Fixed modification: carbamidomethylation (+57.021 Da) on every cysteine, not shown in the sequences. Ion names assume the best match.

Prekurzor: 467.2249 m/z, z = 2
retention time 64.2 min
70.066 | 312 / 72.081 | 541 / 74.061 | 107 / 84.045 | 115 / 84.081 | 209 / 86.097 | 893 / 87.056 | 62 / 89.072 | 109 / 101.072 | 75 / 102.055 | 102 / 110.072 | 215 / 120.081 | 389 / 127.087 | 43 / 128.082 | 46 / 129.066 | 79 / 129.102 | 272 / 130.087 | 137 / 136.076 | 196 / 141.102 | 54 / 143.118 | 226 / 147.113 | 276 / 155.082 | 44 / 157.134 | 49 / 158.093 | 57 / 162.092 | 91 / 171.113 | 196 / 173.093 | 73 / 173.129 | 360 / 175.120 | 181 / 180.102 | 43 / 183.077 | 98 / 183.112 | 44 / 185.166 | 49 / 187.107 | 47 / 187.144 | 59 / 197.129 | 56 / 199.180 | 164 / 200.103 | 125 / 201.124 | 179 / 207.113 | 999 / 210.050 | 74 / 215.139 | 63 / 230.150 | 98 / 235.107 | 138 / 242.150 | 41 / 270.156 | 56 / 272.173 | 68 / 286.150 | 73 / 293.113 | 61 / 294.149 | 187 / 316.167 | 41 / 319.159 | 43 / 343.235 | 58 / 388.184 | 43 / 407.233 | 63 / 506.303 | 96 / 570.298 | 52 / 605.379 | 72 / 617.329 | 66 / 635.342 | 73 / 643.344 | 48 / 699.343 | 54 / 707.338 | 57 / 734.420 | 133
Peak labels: y1 +K (147.113); y2 +M[Oxidation] (294.149); y3 +L (407.233); y4 +Y (570.298); y5 +E (699.343); b2 +SF (235.107); y1-H2O (129.102); y1-NH3 (130.087); y2-CH4SO (230.150); y3-CH4SO (343.235); y5-CH4SO (635.342); a2 (207.113); Imm-E-H2O (84.045); Imm-K-NH3 (84.081); Imm-L/I (86.097); Imm-E (102.055); Imm-F (120.081); Imm-Y (136.076)
Candidate sequences:
  SFEYLM[Oxidation]K 99%
Modifications: oxidation on M6; Precursor error: +4.2 ppm; Protein: S5 DRBM domain-containing protein (sel-1, G5EFG0); Location: 350-356; Neutral mass: 932.435 Da; Residues whose order the peaks leave open: S1-F2

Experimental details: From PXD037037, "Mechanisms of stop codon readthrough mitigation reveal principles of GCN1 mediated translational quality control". Species in the dataset: Caenorhabditis elegans and Homo sapiens. Digestion: trypsin. Acquisition: HCD on Q Exactive HF.